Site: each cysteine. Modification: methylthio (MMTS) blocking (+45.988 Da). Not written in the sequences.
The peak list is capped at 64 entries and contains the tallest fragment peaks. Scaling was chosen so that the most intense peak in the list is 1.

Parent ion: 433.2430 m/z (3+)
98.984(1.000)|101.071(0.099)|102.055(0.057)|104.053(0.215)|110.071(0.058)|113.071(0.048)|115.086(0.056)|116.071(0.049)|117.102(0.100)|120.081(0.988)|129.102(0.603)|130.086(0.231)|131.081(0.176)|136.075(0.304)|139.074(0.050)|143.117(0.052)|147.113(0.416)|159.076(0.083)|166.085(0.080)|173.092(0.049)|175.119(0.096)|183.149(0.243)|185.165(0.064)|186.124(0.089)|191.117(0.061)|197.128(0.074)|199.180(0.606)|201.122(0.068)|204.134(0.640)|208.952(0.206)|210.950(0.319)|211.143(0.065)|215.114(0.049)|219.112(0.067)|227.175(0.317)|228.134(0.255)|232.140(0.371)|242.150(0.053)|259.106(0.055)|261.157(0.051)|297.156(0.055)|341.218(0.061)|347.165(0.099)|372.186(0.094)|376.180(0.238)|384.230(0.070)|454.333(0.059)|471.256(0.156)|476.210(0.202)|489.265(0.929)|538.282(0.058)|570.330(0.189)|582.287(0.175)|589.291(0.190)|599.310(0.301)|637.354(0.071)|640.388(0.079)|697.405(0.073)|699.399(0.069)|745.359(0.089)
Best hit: VQLSGNPILGDGK - firm
Mass error: +2.6 ppm
Explained intensity: 37%
Cleavages seen: 7 of 12
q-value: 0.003
Observed mass: 1296.707 Da
Identified fragments: imm. Q (101.071) | y1-H2O (129.102) | y1-NH3 (130.086) | y1 (147.113) | y2-H2O (186.124) | y2 (204.134) | b2 (228.134) | b3 (341.218) | int. LSGN (372.186) | y4 (376.180) | y5-H2O (471.256) | y5 (489.265) | b6-NH3 (582.287) | b6 (599.310) | y7 (699.399)

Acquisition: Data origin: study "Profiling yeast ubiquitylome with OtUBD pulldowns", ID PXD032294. Origin (species): Saccharomyces cerevisiae. Sample details: material: whole cell lysate, affinity pulldown eluate; medium: YPD; time: mid-exponential phase. Digested with trypsin. MS used: Q Exactive.